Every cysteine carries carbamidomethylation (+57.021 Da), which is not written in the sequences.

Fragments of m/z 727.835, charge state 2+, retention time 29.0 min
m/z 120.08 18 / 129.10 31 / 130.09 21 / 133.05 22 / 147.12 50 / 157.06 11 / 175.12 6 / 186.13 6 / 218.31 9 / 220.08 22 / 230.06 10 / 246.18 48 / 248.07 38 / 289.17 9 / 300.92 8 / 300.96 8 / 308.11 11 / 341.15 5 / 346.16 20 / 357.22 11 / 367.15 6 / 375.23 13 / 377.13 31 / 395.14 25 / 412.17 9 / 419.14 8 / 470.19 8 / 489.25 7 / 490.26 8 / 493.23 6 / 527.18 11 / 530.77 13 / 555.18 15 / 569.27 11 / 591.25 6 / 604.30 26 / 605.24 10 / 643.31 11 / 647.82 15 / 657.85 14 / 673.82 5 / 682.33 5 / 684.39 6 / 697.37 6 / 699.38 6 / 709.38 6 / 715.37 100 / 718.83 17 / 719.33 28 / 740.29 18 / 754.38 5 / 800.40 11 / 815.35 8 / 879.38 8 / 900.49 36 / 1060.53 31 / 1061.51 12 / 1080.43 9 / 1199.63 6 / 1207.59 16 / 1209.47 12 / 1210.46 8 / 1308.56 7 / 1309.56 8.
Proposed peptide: CSFCGKPQDEVK
P(correct): 99%
Modified residues: only the fixed ones
Molecular formula: C60H95N17O21S2
Monoisotopic mass: 1453.6330 Da
Explained intensity: 80%
From protein: ATP-dependent Clp protease ATP-binding subunit ClpX (clpX, A0A1D2K6L5)
Taxon: Brochothrix thermosphacta
Neutral mass: 1453.655 Da
Residues whose order the peaks leave open: G5-K6, P7-Q8
Assignments:
715.37 y_6+
147.12 y_1+
246.18 y_2+
248.07 b_2+
900.49 y_8+
129.10 y_1-H2O+
377.13 b_3-H2O+
1060.53 y_9+
719.33 precursor-NH3++
604.30 y_10++
395.14 b_3+
220.08 a_2+
133.05 a_1+
130.09 y_1-NH3+
346.16 int(CGK)
120.08 F immonium
740.29 b_6+
718.83 precursor-H2O++
1207.59 y_10+
647.82 y_11++
555.18 b_4+
530.77 y_9++
375.23 y_3+
1209.47 b_10+
527.18 a_4+
569.27 int(PQDEV)
308.11 int(FC)
357.22 y_3-H2O+
605.24 b_10++
230.06 b_2-H2O+
1080.43 b_9+
490.26 y_4+
470.19 int(PQDE)
1309.56 b_11+ 13C
1308.56 b_11+
493.23 int(FCGK)
186.13 int(GK)
367.15 a_3+

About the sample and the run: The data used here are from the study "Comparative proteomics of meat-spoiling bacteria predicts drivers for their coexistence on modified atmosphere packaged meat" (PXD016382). Conditions of this sample: material: bacterial cells; medium: meat simulation medium; time: exponential growth phase. The protease here was trypsin. Acquired on Q Exactive HF-X with HCD.